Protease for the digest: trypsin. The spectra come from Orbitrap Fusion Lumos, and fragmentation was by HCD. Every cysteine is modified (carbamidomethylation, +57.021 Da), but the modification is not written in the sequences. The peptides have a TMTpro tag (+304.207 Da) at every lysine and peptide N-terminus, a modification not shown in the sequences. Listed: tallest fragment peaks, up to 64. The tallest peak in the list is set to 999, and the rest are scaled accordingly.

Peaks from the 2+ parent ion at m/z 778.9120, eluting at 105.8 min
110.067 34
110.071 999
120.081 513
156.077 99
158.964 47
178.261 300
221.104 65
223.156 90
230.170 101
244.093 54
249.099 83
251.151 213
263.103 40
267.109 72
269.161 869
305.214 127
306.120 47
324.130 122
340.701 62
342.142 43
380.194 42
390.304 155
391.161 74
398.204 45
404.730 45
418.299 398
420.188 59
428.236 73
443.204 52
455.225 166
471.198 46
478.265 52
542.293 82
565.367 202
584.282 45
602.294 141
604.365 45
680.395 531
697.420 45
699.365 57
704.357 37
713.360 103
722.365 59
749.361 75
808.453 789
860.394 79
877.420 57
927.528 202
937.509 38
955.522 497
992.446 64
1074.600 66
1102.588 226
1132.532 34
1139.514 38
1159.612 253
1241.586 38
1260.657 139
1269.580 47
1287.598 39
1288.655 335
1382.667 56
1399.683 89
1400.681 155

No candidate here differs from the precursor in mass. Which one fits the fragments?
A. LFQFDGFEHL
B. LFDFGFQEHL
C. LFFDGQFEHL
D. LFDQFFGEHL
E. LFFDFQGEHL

D

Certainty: secure
Labelled peaks: imm. H (110.071) | imm. F (120.081) | internal DQ (244.093) | internal EH-H2O (249.099) | y2-H2O (251.151) | internal FD (263.103) | internal EH (267.109) | y2 (269.161) | cleaved tag (305.214) | internal GEH-H2O (306.120) | internal GEH (324.130) | y3-H2O (380.194) | a1 (390.304) | internal FDQ (391.161) | y3 (398.204) | b1 (418.299) | y4 (455.225) | internal FGEH (471.198) | b2 (565.367) | y5-H2O (584.282) | y5 (602.294) | b3 (680.395) | b9-H2O++ (704.357) | b9++ (713.360) | y6 (749.361) | b4 (808.453) | y7-NH3 (860.394) | y7 (877.420) | a5 (927.528) | b5-H2O (937.509) | b5 (955.522) | y8 (992.446) | a6 (1074.600) | b6 (1102.588) | y9 (1139.514) | b7 (1159.612) | a8 (1260.657) | b8 (1288.655)